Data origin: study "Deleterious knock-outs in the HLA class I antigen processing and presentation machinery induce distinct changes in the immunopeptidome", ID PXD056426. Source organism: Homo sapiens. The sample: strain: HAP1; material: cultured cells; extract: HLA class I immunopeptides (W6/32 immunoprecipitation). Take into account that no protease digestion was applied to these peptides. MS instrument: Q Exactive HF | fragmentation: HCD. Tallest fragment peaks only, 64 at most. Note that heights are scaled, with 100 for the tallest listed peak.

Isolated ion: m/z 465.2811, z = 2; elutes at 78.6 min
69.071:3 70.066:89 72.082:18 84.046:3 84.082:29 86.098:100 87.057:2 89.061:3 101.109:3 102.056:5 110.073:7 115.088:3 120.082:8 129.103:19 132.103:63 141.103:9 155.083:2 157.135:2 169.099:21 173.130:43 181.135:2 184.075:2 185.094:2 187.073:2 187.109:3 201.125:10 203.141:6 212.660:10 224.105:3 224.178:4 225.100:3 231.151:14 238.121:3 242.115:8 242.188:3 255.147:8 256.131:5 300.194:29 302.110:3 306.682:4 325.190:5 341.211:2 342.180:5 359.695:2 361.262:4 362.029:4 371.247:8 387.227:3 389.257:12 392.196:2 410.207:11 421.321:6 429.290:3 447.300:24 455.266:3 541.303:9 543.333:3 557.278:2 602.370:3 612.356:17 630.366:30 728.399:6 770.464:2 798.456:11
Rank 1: KLFPGSPAI - 99%
Calculated monoisotopic mass: 928.5382 Da
Mass error: +10.1 ppm
Explained intensity: 68%
Backbone bonds with an ion: 6 of 8
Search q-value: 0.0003
Precursor neutral mass: 928.548 Da
Annotation:
m/z 132.103: y1+
m/z 203.141: y2+
m/z 300.194: y3+
m/z 387.227: y4+
m/z 541.303: y6+
m/z 242.188: b2+
m/z 389.257: b3+
m/z 543.333: b5+
m/z 630.366: b6+
m/z 798.456: b8+
m/z 224.178: b2-H2O+
m/z 371.247: b3-H2O+
m/z 612.356: b6-H2O+
m/z 306.682: b6-H2O++
m/z 101.109: a1+
m/z 361.262: a3+
m/z 602.370: a6+
m/z 770.464: a8+
m/z 141.103: PA-CO internal
m/z 155.083: PG internal
m/z 169.099: PA internal
m/z 185.094: SP internal
m/z 224.105: PGS-H2O internal
m/z 238.121: SPA-H2O internal
m/z 242.115: PGS internal
m/z 256.131: SPA internal
m/z 410.207: PGSPA internal
m/z 70.066: immonium P
m/z 84.082: immonium K-NH3
m/z 86.098: immonium L/I
m/z 120.082: immonium F